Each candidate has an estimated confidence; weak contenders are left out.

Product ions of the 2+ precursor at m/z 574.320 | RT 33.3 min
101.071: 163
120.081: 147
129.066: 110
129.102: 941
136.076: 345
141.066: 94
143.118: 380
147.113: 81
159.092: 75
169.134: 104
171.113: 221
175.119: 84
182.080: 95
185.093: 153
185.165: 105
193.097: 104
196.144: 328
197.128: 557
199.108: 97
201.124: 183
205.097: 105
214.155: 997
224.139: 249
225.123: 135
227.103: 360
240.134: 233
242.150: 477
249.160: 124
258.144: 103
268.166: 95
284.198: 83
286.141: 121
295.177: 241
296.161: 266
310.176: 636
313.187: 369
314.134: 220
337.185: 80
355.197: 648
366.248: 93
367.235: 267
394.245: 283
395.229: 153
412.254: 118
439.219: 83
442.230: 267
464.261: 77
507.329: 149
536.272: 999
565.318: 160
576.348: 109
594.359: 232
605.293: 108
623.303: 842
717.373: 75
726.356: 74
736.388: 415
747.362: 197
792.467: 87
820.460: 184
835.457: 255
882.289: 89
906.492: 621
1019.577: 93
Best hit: QLAVISPEKY [0.99]
Modifications: none; Formula: C53H86N12O16; Calculated mass: 1146.6285 Da; Explained intensity: 73%; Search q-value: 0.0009; From protein: Zinc finger RNA-binding protein (ZFR, Q96KR1); Precursor neutral mass: 1146.625 Da; Peptide ends: one end was not made by the enzyme; Residues the ladder does not order: none
Ions assigned:
101.071 a1
136.076 imm Y
143.118 AV-28 internal
171.113 AV internal
182.080 y1
185.093 SP internal
199.108 PE-28 internal
201.124 IS internal
214.155 a2
224.139 b2-18
225.123 b2-17
227.103 PE internal
240.134 EK-18 internal
242.150 b2
258.144 EK internal
284.198 LAV internal
295.177 b3-18
296.161 b3-17
310.176 y2
313.187 b3
314.134 SPE internal
337.185 PEK-18 internal
355.197 PEK internal
394.245 b4-18
395.229 b4-17
412.254 b4
439.219 y3
442.230 SPEK internal
507.329 b5-18
536.272 y4
565.318 precursor-18^2+
594.359 b6-18
605.293 y5-18
623.303 y5
736.388 y6
820.460 b8-18
835.457 y7
906.492 y8
1019.577 y9

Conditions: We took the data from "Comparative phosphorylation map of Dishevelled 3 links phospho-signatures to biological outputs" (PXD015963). Species sampled: Homo sapiens. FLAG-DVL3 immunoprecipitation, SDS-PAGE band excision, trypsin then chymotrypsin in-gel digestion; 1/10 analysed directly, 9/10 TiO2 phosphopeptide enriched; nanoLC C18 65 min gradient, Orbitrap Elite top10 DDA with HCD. Sample conditions: strain: HEK293T; material: cells, anti-FLAG immunoprecipitate (DVL3 gel band); genotype: FLAG-DVL3 overexpression; treatment: Aurora A co-expression; extract: unenriched digest. Proteins were digested with trypsin. Data were collected with HCD fragmentation on LTQ Orbitrap Elite.